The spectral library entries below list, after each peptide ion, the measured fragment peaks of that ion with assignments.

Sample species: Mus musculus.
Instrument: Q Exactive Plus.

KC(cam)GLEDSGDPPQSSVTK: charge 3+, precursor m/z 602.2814
(129.102,570) [y1-H2O]
(130.086,136) [y1-NH3]
(143.117,47) [internal-GL-CO]
(147.112,260) [y1]
(157.097,227)
(171.112,44) [internal-GL]
(175.118,115)
(185.091,240)
(190.052,116)
(199.107,66)
(201.123,43) [internal-VT]
(218.149,57)
(226.117,43) [internal-PQ]
(227.101,86)
(241.081,44)
(248.160,76) [y2]
(255.096,47)
(260.086,63) [internal-DSG]
(296.123,60)
(305.181,47)
(314.132,104)
(319.094,107)
(319.170,77)
(331.141,52) [internal-C(cam)GL]
(373.704,200) [y7²⁺]
(390.208,71)
(420.884,47)
(422.230,999) [y8²⁺]
(443.173,46)
(459.238,69) [b4]
(503.292,107)
(503.589,52)
(503.924,58)
(516.760,47)
(521.294,69) [y5]
(521.772,49)
(549.754,50)
(553.824,104)
(558.760,303)
(581.304,113)
(582.295,62)
(588.279,97) [b5]
(592.796,55)
(593.272,60)
(596.298,71) [internal-PPQSSV]
(630.823,551)
(632.333,176)
(649.350,60) [y6]
(694.870,109)
(697.350,44)
(703.305,146) [b6]
(746.402,485) [y7]
(761.375,229)
(843.454,440) [y8]
(847.358,86) [b8]
(872.385,76)
(890.418,292)
(942.480,45)
(944.370,51) [b9-H2O]
(962.384,501) [b9]
(985.457,43)
(1001.453,48)
(1019.459,241)
(1056.497,86)
Probability correct: 99%

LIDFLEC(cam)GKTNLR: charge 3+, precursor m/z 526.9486
(110.071,143)
(120.081,512) [Imm-F]
(129.102,397)
(130.086,144)
(136.075,200)
(143.117,72)
(147.112,235)
(159.091,54)
(171.112,51)
(173.128,240)
(175.118,147) [y1]
(178.053,60)
(199.180,999) [a2]
(201.123,173) [internal-ID-CO]
(207.112,77)
(210.025,95)
(215.138,107) [internal-LE-CO]
(227.175,176) [b2]
(229.116,46) [internal-ID]
(233.164,111) [internal-FL-CO]
(235.107,337) [internal-DF-CO]
(240.133,103)
(243.133,108) [internal-LE]
(249.159,69)
(258.144,337)
(260.196,91)
(261.159,46) [internal-FL]
(263.102,407) [internal-DF]
(284.196,60)
(342.201,56) [b3]
(343.236,60)
(371.228,72)
(376.186,186) [internal-IDF]
(402.245,58) [y3]
(424.723,183) [y7²⁺]
(480.238,136) [y8-H2O²⁺]
(489.243,119) [y8²⁺]
(503.293,146) [y4]
(505.229,51) [internal-DFLE]
(545.786,279) [y9²⁺]
(547.794,145)
(548.297,154)
(604.337,143)
(604.838,161)
(619.320,228) [y10²⁺]
(631.394,47)
(667.831,54) [y11-H2O²⁺]
(668.323,65) [y11-NH3²⁺]
(673.436,60)
(676.833,578) [y11²⁺]
(688.409,240) [y6]
(689.395,179)
(689.890,227)
(732.905,209)
(733.404,482)
(802.480,97)
(848.438,426) [y7]
(931.517,171)
(948.480,48)
(977.480,395) [y8]
(1090.568,129) [y9]
(1094.580,316)
(1207.656,72)
(1208.675,61)
Probability correct: 99%

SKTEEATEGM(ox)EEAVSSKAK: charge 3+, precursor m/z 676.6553
(147.113,590) [y1]
(175.119,336)
(216.134,429) [b2]
(248.159,390)
(259.091,246)
(297.166,726)
(463.240,252)
(483.224,352)
(520.311,700) [y5]
(553.818,250)
(556.619,409)
(561.219,651)
(562.290,234)
(583.273,354)
(588.945,297)
(589.277,366)
(589.612,440)
(594.324,270)
(597.925,295)
(601.531,262)
(601.727,249)
(611.351,245)
(611.785,268)
(612.279,222)
(617.323,711)
(617.525,696)
(617.722,384)
(618.318,534)
(619.377,412) [y6]
(621.125,529)
(621.318,269)
(621.936,275)
(627.323,811)
(631.344,438)
(633.316,395)
(636.922,694)
(637.117,921)
(637.319,958)
(640.717,247)
(641.349,404)
(644.015,369)
(645.334,291)
(649.316,251)
(655.323,231) [prec-CH4SO³⁺]
(655.840,248)
(656.091,340)
(656.508,262)
(656.715,349)
(656.913,455)
(659.386,379)
(670.643,387) [prec-H2O³⁺]
(690.416,999) [y7]
(708.375,346)
(727.346,296) [y14²⁺]
(739.388,236)
(747.345,295) [b7]
(819.457,429) [y8]
(825.394,222)
(874.906,327) [y17-CH4SO²⁺]
(897.908,238) [y17-H2O²⁺]
(906.912,477) [y17²⁺]
(933.413,280) [b9]
(948.502,292) [y9]
(1152.557,289) [y11]
Probability correct: 99%